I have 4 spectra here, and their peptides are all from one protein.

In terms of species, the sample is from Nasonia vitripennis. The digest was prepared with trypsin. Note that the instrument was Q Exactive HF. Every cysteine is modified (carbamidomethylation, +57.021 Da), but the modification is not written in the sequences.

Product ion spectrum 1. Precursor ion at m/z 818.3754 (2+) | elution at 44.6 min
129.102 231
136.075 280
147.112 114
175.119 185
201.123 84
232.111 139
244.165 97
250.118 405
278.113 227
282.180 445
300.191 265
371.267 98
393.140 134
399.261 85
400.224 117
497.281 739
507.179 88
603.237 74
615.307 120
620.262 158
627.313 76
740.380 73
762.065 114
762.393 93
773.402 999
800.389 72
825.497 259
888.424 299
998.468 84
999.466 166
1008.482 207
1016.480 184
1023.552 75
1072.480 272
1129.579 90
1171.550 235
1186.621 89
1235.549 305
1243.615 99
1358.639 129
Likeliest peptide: NYDNLQDPGTEEIK (confidence 0.99)
Marked peaks:
129.102	y1-H2O
136.075	Y immonium
147.112	y1
250.118	a2
278.113	b2
393.140	b3
507.179	b4
603.237	b5-NH3
620.262	b5
773.402	y7
888.424	y8
998.468	y9-H2O
999.466	y9-NH3
1016.480	y9
1129.579	y10
1243.615	y11
1358.639	y12
Probable co-eluting peptide: VSLVYGQM[Oxidation]NEPPGAR (2+), giving y1 175.119, b3 300.191, b4 399.261, y5 497.281, b9 1008.482, y10 1072.480, y11 1235.549

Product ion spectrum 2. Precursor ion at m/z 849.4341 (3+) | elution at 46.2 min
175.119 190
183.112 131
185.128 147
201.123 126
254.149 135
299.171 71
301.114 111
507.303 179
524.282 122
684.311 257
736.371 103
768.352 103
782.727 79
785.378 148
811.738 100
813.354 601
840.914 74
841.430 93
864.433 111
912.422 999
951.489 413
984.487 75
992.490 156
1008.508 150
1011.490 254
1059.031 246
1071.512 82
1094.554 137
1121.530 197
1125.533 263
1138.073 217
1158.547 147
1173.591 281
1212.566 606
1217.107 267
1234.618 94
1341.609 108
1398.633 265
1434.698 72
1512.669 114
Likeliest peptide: ISASATNPLEKEAIEQQNDGFKR (confidence 0.99)
Marked peaks:
175.119	y1
183.112	b2-H2O
201.123	b2
254.149	b3-H2O
507.303	y4
736.371	y6
782.727	y21(3+)
811.738	y22(3+)
864.433	y7
951.489	y16(2+)
984.487	b10
992.490	y8
1008.508	y17(2+)
1011.490	b19-H2O(2+)
1059.031	y18(2+)
1094.554	y19(2+)
1121.530	y9
1138.073	y20(2+)
1173.591	y21(2+)
1217.107	y22(2+)
1234.618	y10
1434.698	y12
Probable co-eluting peptide: ALNGESNVVECSYVR (2+), giving b2 185.128, b3 299.171, y4 524.282, y5 684.311, b8 785.378, y6 813.354, y7 912.422, y9 1125.533, y10 1212.566, y11 1341.609, y12 1398.633, y13 1512.669

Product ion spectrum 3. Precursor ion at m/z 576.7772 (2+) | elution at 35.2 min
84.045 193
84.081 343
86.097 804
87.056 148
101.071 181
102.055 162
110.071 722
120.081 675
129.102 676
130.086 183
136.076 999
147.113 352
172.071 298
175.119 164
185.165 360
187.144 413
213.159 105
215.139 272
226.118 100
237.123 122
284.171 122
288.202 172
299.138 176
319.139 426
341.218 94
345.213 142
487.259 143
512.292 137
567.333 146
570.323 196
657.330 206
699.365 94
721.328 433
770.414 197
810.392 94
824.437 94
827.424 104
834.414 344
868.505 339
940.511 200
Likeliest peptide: NGFLSM[Oxidation]SPQR (confidence 0.99)
Marked peaks:
84.045	Q-NH3 immonium
86.097	L/I immonium
87.056	a1
101.071	Q immonium
120.081	F immonium
172.071	b2
175.119	y1
319.139	b3
487.259	y4
657.330	y6-CH4SO
721.328	y6
770.414	y7-CH4SO
834.414	y7

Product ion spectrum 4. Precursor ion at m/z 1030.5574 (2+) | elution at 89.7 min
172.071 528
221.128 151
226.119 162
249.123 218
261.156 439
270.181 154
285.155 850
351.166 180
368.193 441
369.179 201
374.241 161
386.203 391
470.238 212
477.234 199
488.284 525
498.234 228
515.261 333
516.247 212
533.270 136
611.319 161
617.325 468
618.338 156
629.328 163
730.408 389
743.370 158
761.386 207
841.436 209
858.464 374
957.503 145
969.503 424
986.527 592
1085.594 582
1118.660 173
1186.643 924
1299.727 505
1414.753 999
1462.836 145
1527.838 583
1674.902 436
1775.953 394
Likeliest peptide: NGLTFLDLTVQQLENLNK (confidence 0.99)
Marked peaks:
172.071	b2
221.128	internal TF-CO
249.123	internal TF
261.156	y2
285.155	b3
368.193	b4-H2O
369.179	b4-NH3
374.241	y3
386.203	b4
477.234	internal TFLD
488.284	y4
515.261	b5-H2O
516.247	b5-NH3
533.270	b5
617.325	y5
629.328	b6-NH3
730.408	y6
743.370	b7-H2O
761.386	b7
841.436	y7-NH3
858.464	y7
957.503	b9-H2O
969.503	y8-NH3
986.527	y8
1085.594	y9
1186.643	y10
1299.727	y11
1414.753	y12
1527.838	y13
1674.902	y14
1775.953	y15

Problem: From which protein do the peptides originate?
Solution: UTP--glucose-1-phosphate uridylyltransferase (100122586, A0A7M7GF71).

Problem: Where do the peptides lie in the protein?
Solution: ISASATNPLEKEAIEQQNDGFKR (42-64), NYDNLQDPGTEEIK (92-105), NGLTFLDLTVQQLENLNK (137-154), NGFLSMSPQR (415-424).

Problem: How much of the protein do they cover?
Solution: The sequence coverage is 65 of 511 residues, equal to 13%.